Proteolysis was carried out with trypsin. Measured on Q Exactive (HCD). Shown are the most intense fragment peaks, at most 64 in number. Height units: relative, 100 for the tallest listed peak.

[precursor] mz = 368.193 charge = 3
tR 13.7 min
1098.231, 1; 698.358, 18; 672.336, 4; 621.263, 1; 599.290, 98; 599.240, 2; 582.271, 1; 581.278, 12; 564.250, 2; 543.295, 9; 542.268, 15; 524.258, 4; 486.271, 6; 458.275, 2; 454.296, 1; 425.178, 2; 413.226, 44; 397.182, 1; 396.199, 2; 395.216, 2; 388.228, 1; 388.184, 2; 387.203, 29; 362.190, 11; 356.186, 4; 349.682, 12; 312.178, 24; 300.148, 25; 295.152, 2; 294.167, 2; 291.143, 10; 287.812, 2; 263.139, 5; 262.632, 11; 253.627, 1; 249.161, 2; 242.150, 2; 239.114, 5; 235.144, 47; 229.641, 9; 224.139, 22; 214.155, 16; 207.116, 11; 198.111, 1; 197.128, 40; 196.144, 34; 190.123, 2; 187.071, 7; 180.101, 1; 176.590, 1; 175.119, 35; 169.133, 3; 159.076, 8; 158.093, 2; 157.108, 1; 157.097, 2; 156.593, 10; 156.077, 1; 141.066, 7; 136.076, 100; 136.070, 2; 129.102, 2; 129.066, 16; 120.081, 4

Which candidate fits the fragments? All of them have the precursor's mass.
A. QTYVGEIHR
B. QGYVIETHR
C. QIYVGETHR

C.

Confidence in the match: 99%
Assigned peaks:
175.119,y1 +R
312.178,y2 +H
156.593,y2++
413.226,y3 +T
207.116,y3++
542.268,y4 +E
599.290,y5 +G
300.148,y5++
698.358,y6 +V
349.682,y6++
287.812,y7+++ +Y
242.150,b2 +QI
157.108,y1-H2O
158.093,y1-NH3
294.167,y2-H2O
295.152,y2-NH3
395.216,y3-H2O
396.199,y3-NH3
198.111,y3-H2O++
524.258,y4-H2O
262.632,y4-H2O++
581.278,y5-H2O
291.143,y5-H2O++
224.139,b2-H2O
387.203,b3-H2O
388.184,b3-NH3
486.271,b4-H2O
543.295,b5-H2O
672.336,b6-H2O
214.155,a2
362.190,parent-H2O+++
129.102,internal-VG-CO
157.097,internal-VG
159.076,internal-GE-CO
187.071,internal-GE
235.144,internal-YV-CO
239.114,internal-TH
263.139,internal-YV
425.178,internal-GETH
136.076,imm(Y)